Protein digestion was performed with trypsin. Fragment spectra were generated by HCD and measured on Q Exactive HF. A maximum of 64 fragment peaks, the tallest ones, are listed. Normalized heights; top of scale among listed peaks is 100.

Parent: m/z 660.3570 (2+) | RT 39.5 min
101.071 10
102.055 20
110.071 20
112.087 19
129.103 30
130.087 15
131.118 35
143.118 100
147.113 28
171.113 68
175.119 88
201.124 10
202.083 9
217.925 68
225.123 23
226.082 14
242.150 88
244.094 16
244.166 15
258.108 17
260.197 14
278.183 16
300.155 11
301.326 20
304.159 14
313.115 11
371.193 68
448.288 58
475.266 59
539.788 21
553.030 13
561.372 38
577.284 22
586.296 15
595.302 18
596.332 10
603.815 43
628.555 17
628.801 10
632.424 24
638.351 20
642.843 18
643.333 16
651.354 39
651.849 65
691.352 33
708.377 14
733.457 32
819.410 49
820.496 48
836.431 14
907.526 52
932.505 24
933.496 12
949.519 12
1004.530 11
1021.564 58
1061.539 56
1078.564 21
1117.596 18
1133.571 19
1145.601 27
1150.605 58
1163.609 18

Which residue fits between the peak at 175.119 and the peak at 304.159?
Measured gap 129.040 versus residue mass 129.043: a match to glutamate (E).

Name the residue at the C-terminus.
It is arginine (R).

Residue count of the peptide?
10 residues.

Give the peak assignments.
175.119 [y1+ +R] | 304.159 [y2+ +E] | 708.377 [y5+ +TFR] | 836.431 [y6+ +Q] | 949.519 [y7+ +I] | 475.266 [y7++] | 1078.564 [y8+ +E] | 539.788 [y8++] | 603.815 [y9++ +Q] | 242.150 [b2+ +IQ] | 371.193 [b3+ +E] | 1145.601 [b9+] | 691.352 [y5-NH3+] | 819.410 [y6-NH3+] | 932.505 [y7-NH3+] | 1061.539 [y8-NH3+] | 225.123 [b2-NH3+] | 595.302 [b5-NH3+] | 1117.596 [a9+] | 651.354 [p-H2O++] | 651.849 [p-NH3++] | 258.108 [internal-QE] | 101.071 [imm(Q)] | 102.055 [imm(E)] | 112.087 [imm(R-NH3)]

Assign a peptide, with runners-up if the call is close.
1. IQEIQTFRER: confident

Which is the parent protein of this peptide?
Adenylyl cyclase-associated protein 2 (Cap2, Q9CYT6), residues 114 to 123.

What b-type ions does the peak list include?
b2, b3 and b9.

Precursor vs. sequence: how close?
Theory gives m/z 660.3570; the error is then +0.1 ppm.